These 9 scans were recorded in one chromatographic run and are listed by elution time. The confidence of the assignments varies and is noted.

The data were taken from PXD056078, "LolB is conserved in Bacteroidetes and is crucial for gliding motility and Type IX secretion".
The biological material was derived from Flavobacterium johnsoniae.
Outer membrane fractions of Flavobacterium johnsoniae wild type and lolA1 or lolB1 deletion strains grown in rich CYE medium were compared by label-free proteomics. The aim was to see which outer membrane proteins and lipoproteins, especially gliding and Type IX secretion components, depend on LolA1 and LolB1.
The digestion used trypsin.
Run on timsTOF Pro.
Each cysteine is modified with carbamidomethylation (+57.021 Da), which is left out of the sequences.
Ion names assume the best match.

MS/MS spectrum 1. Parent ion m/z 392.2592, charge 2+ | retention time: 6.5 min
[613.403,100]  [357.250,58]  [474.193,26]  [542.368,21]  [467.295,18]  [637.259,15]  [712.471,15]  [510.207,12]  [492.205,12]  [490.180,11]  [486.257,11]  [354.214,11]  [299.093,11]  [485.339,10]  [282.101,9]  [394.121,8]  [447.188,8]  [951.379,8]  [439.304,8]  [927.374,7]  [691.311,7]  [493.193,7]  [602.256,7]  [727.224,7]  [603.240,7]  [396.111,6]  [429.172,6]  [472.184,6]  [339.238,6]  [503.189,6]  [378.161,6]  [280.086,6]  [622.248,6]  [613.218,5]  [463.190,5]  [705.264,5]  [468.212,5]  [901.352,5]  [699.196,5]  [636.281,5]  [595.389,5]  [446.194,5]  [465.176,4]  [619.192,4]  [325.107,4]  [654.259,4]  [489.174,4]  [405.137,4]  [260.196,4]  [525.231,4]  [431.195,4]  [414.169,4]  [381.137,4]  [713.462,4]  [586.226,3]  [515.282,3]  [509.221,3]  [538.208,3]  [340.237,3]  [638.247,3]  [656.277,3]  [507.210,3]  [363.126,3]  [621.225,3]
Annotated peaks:
260.196 y2
357.250 y3
485.339 y4
542.368 y5
613.403 y6
712.471 y7
339.238 y3-18
354.214 int AGKP
Candidate peptides:
1. AVAGKPIK, probability 99%
Chemical formula: C36H66N10O9 | Species: Flavobacterium johnsoniae

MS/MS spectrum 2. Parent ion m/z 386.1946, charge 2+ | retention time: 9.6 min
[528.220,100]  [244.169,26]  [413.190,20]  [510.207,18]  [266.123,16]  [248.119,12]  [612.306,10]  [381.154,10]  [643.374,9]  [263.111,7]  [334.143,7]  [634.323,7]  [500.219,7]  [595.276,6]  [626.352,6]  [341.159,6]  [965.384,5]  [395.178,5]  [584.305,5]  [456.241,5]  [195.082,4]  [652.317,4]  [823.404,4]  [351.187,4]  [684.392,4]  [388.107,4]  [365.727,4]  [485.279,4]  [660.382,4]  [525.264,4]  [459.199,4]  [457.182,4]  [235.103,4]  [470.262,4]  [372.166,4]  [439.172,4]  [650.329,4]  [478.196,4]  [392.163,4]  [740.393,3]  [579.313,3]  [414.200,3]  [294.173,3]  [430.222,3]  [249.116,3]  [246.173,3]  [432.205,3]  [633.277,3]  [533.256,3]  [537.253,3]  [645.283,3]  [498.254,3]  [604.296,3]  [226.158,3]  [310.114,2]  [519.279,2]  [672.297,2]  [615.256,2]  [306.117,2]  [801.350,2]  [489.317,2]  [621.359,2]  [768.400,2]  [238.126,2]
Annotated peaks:
244.169 y2
634.323 y6
266.123 b3
413.190 b4
528.220 b5
248.119 b3-18
395.178 b4-18
510.207 b5-18
238.126 a3
Candidate peptides:
1. HGAFDPK, probability 80%
2. something unlisted, probability 20%

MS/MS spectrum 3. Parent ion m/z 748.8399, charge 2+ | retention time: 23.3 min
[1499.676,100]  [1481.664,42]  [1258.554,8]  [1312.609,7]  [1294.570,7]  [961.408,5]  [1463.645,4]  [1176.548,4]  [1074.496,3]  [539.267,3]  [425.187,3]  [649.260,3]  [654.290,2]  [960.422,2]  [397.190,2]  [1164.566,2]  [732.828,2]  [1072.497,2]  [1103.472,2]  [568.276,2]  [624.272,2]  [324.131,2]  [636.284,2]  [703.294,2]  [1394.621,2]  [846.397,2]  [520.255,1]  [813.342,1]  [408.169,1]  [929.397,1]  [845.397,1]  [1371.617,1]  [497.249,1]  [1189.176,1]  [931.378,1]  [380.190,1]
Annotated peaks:
568.276 y5
1072.497 y9
324.131 b3
929.397 b8
520.255 b5-18
Candidate peptides:
1. EGHTLDFEGNYSK, probability 90%
Chemical formula: C65H93N17O24 | Species: Flavobacterium johnsoniae

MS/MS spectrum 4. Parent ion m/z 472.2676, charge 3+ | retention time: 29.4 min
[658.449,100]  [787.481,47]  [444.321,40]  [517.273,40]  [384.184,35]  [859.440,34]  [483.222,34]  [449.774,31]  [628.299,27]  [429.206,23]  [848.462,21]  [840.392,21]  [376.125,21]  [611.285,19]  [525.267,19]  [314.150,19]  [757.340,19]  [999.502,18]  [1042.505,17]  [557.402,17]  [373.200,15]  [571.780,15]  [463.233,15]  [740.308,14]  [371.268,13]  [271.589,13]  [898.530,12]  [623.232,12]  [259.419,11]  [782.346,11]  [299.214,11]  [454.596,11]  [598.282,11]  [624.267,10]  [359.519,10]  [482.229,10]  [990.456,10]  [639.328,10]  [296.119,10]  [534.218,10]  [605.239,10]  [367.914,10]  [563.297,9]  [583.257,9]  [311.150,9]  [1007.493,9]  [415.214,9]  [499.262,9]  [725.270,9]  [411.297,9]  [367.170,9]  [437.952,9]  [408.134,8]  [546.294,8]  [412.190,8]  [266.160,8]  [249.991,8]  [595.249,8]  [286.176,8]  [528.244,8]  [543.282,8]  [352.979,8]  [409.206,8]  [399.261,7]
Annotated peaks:
444.321 y4
557.402 y5
658.449 y6
787.481 y7
429.206 b4
628.299 b6
757.340 b7
1042.505 b10
898.530 y8-17
449.774 y8-17^2
412.190 b4-17
482.229 b5-18
483.222 b5-17
611.285 b6-17
740.308 b7-17
840.392 b8-18
286.176 int TLA
415.214 int ETLA
Candidate peptides:
1. KGENAQETLALIK, probability 99%
Chemical formula: C61H107N17O21

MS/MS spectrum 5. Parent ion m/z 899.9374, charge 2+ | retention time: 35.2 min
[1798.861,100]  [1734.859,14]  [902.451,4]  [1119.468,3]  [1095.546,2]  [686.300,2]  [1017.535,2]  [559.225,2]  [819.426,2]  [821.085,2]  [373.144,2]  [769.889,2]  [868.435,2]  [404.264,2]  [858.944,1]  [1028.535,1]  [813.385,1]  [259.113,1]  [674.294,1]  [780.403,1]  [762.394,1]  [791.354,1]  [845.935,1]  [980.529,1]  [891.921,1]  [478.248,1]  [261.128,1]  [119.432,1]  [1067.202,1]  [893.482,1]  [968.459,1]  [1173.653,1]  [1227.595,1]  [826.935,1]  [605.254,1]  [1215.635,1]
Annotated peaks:
404.264 y3
780.403 y6
893.482 y7
980.529 y8
1095.546 y9
769.889 y13^2
261.128 b2
605.254 b5
762.394 y6-18
1798.861 p
Candidate peptides:
1. M[Oxidation]LQESVDSLFDNTRK, probability 90%
Chemical formula: C75H123N21O28S | Species: Flavobacterium johnsoniae

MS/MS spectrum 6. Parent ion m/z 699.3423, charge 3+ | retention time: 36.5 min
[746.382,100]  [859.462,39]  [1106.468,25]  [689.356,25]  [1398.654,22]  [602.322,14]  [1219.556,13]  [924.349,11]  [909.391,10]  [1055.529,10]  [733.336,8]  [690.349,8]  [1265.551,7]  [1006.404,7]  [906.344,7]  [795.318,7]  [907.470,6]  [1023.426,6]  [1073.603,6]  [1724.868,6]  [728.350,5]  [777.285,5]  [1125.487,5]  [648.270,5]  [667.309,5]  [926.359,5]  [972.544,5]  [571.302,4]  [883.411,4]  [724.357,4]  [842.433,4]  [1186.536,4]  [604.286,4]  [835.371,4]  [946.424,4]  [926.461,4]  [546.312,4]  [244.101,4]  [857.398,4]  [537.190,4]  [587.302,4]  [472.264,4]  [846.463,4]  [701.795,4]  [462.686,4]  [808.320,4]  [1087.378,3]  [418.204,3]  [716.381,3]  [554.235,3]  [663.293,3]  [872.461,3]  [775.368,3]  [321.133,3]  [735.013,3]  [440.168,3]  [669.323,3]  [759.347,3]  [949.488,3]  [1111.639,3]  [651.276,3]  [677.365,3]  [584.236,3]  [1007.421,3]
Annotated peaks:
602.322 y6
689.356 y7
746.382 y8
859.462 y9
972.544 y10
1073.603 y11
795.318 b7
924.349 b8
1023.426 b9
842.433 y9-17
648.270 b6-18
906.344 b8-18
1006.404 b9-17
1106.468 b10-18
1219.556 b11-18
Candidate peptides:
1. TNTADYEEVTLIGSGGNINK, probability 90%
Chemical formula: C88H142N24O35 | Species: Flavobacterium johnsoniae

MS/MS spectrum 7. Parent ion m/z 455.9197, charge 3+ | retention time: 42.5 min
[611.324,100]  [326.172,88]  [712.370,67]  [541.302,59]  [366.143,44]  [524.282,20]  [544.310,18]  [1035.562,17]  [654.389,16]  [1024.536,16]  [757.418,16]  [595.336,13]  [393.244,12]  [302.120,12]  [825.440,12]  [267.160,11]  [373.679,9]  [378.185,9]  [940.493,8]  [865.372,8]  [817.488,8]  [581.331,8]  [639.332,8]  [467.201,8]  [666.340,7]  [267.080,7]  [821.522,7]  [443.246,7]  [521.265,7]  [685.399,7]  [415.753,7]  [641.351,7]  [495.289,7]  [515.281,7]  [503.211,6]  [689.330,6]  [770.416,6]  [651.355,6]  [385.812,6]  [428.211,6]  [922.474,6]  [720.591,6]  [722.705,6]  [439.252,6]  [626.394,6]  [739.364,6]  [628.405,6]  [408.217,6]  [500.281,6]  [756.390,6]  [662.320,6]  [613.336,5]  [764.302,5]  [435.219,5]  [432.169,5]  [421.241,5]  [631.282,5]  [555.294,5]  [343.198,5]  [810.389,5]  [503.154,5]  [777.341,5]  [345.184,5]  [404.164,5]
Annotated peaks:
393.244 y3
524.282 y4
611.324 y5
712.370 y6
825.440 y7
940.493 y8
541.302 b5
654.389 b6
922.474 y8-18
1035.562 y9-18
326.172 int PLD
378.185 int MFV
Candidate peptides:
1. SKPLDLTSMFVK, probability 99%
Chemical formula: C62H104N14O18S

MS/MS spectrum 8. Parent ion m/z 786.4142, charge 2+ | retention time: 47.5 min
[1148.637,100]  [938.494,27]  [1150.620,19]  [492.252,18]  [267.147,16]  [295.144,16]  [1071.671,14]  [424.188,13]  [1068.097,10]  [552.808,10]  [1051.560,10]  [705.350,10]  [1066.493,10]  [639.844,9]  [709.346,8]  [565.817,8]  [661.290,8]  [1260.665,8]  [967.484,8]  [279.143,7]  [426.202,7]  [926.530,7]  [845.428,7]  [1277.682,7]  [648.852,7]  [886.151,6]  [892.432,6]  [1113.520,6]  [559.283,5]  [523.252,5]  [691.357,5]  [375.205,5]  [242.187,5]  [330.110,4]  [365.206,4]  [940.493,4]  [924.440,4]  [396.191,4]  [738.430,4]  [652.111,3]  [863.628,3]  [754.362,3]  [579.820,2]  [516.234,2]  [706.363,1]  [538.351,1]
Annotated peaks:
938.494 y8
1148.637 y10
1277.682 y11
295.144 b2
424.188 b3
242.187 y2-18
565.817 y10-18^2
1260.665 y11-17
267.147 a2
396.191 a3
Candidate peptides:
1. FFEPLSNSINYLK, probability 90%
Chemical formula: C75H110N16O21 | Species: Flavobacterium johnsoniae

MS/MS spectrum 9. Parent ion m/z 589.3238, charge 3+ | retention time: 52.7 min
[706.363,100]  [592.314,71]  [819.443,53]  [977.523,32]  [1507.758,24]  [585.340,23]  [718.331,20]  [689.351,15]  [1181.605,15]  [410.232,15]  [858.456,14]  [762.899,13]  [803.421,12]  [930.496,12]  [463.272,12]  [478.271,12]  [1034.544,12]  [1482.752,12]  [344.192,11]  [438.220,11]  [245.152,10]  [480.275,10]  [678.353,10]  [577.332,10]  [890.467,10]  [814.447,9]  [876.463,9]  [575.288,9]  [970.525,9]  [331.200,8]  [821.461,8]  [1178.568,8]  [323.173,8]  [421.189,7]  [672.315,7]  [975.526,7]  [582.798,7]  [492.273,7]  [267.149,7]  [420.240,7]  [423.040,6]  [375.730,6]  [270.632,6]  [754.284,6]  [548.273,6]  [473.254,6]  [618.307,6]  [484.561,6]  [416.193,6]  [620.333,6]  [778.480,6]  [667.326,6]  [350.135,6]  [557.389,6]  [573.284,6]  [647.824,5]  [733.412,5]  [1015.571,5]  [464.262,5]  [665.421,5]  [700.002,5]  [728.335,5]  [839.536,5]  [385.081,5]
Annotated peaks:
478.271 y4
592.314 y5
706.363 y6
819.443 y7
410.232 y7^2
890.467 y8
977.523 y9
1034.544 y10
1181.605 y11
762.899 y14^2
585.340 b5
876.463 b8
575.288 y5-17
582.798 y11-17^2
1507.758 y14-17
858.456 b8-18
Candidate peptides:
1. IQPVFFGSALNNFGVR, probability 90%
Chemical formula: C83H124N22O21 | Species: Flavobacterium johnsoniae